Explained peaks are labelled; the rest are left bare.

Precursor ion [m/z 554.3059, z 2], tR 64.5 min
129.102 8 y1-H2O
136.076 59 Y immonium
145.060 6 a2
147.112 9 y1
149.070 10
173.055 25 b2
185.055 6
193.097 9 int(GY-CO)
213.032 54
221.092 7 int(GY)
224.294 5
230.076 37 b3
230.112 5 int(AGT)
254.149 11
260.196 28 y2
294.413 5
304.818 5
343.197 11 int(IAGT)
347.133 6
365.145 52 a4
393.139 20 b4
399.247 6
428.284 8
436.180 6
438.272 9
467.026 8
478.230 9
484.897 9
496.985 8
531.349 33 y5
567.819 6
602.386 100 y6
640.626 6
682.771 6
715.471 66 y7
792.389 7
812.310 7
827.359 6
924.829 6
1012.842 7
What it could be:
#1 DGGYIAGTIIK [confident]
Theoretical neutral mass: 1106.5972 Da
Mass error: +0.1 ppm
Share of listed intensity explained: 69%
Bonds covered: 7 of 10
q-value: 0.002
Protein: Ribulose bisphosphate carboxylase (cbbM, H9ZYN0)
Location: 158-168
Precursor neutral mass: 1106.597 Da

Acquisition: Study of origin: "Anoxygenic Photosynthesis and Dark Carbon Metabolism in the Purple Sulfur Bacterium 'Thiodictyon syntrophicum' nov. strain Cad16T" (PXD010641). Source species: Candidatus Thiodictyon syntrophicum str. Cad16. Conditions of this sample: strain: Cad16T; genome: GCA_002813775.1; material: cells from in situ dialysis bag culture; medium: autotrophic Pfennig's medium II; setting: Lake Cadagno chemocline, in situ. Digestion was done with trypsin. Measured on Q Exactive (HCD).